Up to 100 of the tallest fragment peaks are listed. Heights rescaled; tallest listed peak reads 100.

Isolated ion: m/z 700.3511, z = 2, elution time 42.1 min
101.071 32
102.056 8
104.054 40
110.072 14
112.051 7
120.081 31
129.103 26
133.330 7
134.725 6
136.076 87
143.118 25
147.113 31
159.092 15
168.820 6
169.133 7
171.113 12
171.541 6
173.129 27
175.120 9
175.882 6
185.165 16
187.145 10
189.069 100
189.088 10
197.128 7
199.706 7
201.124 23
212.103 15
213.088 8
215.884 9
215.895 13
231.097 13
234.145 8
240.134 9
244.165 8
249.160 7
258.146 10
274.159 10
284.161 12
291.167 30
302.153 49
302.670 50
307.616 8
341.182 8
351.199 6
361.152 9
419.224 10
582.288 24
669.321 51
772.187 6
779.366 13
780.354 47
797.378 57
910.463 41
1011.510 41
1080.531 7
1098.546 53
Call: MGISTIQSYQGSK (0.99)
Mods: none
Formula: C59H98N16O21S
Theoretical neutral mass: 1398.6813 Da
Cleavages seen: 11 of 12
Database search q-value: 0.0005
Annotation:
- 189.069: b2
- 136.076: Y immonium
- 797.378: y7
- 1098.546: y10
- 669.321: y6
- 302.153: b3
- 780.354: y7-NH3
- 910.463: y8
- 1011.510: y9
- 104.054: M immonium
- 101.071: Q immonium
- 147.113: y1
- 291.167: y3
- 173.129: internal IS-CO
- 129.103: y1-H2O
- 143.118: internal GI-CO
- 582.288: y5
- 201.124: internal IS
- 779.366: y7-H2O
- 171.113: internal GI
- 419.224: y4
- 258.146: internal GIS
- 189.088: internal ST
- 274.159: a3
- 240.134: internal GIS-H2O
- 234.145: y2
- 1080.531: y10-H2O

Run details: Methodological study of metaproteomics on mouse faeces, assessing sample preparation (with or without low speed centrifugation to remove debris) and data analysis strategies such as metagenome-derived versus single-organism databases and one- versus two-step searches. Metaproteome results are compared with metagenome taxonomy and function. The enzyme used for digestion was trypsin. Instrument: Q Exactive HF, HCD.